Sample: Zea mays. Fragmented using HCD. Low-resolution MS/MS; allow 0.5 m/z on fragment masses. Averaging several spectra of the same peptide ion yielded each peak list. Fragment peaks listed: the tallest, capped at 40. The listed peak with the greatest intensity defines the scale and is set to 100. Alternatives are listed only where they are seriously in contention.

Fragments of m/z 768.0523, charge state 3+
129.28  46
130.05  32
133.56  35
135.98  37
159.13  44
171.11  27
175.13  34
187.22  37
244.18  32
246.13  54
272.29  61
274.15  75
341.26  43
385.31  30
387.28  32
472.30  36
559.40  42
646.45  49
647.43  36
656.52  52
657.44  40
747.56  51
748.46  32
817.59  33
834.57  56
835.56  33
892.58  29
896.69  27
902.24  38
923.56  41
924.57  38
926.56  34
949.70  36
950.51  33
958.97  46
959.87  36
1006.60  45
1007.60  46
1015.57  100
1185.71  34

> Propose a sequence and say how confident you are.
#1 SWLLRPAVGGSGDGDSTSSSPLR	very strong, 99%

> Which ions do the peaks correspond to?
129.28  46 n/a
130.05  32 n/a
133.56  35 n/a
135.98  37 n/a
159.13  44 imm(W)
171.11  27 n/a
175.13  34 y1
187.22  37 n/a
244.18  32 n/a
246.13  54 a2
272.29  61 n/a
274.15  75 b2
341.26  43 n/a
385.31  30 y3
387.28  32 b3
472.30  36 y4
559.40  42 y5
646.45  49 y6
647.43  36 n/a
656.52  52 b5
657.44  40 n/a
747.56  51 y7
748.46  32 y7 isotope
817.59  33 n/a
834.57  56 y8
835.56  33 y8 isotope
892.58  29 n/a
896.69  27 n/a
902.24  38 y19^2
923.56  41 b8
924.57  38 n/a
926.56  34 n/a
949.70  36 y9
950.51  33 n/a
958.97  46 n/a
959.87  36 n/a
1006.60  45 y10
1007.60  46 n/a
1015.57  100 n/a
1185.71  34 n/a